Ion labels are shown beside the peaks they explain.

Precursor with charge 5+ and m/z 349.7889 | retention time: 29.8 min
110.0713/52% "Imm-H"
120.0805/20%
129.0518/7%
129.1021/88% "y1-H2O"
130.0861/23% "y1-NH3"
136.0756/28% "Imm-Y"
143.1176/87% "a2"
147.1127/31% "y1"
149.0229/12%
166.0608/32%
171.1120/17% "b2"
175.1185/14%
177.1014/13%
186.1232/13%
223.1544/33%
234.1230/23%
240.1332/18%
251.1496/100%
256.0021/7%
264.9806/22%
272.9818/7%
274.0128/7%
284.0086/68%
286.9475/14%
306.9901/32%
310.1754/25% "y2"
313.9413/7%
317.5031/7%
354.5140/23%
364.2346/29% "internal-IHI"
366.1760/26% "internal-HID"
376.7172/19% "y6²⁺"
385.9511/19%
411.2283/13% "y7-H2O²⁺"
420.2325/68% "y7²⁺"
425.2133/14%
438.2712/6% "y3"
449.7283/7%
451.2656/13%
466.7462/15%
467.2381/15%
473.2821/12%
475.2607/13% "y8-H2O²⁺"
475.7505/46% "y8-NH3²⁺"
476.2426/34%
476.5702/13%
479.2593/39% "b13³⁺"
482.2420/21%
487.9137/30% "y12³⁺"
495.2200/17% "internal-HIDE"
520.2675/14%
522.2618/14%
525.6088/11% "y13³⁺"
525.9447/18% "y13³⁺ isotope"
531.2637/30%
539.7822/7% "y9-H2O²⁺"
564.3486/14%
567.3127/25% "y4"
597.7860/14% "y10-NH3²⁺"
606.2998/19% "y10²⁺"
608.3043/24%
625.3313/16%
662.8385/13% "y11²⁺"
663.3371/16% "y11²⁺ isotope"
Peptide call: AVIHIDEQSGKEKYK (confidence 99%)
Modifications: none
Precursor neutral mass: 1743.908 Da
Residues the ladder does not order: A1-V2, D6-Q8, G10-K11

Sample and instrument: Source species: Homo sapiens. Proteins were digested with trypsin. Fragmentation was done with HCD.